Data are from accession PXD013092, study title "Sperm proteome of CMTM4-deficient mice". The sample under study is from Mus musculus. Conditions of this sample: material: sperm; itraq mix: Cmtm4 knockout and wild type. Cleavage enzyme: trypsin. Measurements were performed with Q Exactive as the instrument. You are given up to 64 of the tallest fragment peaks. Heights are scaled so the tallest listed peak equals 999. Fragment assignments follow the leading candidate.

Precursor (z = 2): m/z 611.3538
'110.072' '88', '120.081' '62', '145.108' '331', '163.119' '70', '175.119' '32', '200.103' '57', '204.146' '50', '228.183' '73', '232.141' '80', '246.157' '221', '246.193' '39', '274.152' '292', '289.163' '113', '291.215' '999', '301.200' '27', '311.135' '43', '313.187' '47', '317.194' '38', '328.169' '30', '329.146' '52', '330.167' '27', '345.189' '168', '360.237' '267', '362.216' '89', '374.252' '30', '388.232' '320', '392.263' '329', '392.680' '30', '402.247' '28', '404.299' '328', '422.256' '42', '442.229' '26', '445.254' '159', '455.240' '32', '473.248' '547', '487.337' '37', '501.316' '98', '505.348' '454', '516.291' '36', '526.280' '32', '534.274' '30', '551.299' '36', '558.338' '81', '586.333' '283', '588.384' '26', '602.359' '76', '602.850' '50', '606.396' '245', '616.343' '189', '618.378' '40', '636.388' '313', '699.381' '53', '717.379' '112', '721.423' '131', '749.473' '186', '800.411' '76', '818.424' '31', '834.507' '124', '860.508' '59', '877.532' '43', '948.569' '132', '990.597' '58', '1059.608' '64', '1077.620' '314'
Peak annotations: 291.215 (y1 +K[iTRAQ4plex]), 404.299 (y2 +L), 505.348 (y3 +T), 636.388 (y4 +M), 749.473 (y5 +L), 877.532 (y6 +Q), 948.569 (y7 +A), 274.152 (b1 +[iTRAQ4plex]-E), 345.189 (b2 +A), 473.248 (b3 +Q), 586.333 (b4 +L), 717.379 (b5 +M), 818.424 (b6 +T), 487.337 (y3-H2O), 618.378 (y4-H2O), 860.508 (y6-NH3), 455.240 (b3-H2O), 800.411 (b6-H2O), 246.157 (a1), 317.194 (a2), 445.254 (a3), 558.338 (a4), 602.359 (parent-H2O++), 602.850 (parent-NH3++), 200.103 (int(AQ)), 313.187 (int(AQL)), 145.108 (whole tag)
Suggested sequence: [iTRAQ4plex]-EAQLMTLK[iTRAQ4plex]
Estimated confidence: 90%
Other possibilities: nothing close
PTMs: an iTRAQ 4-plex tag on the N-terminus and an iTRAQ 4-plex tag on K8
Molecular formula: C48[13C]6H96N12[15N]2O15S
Error: -9.1 ppm
Explained intensity: 61%
Bonds covered: 7 of 7
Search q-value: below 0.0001
Source protein: Glycerol-3-phosphate dehydrogenase, mitochondrial (Gpd2, Q64521)
Observed mass: 1220.693 Da
Residues the ladder does not order: none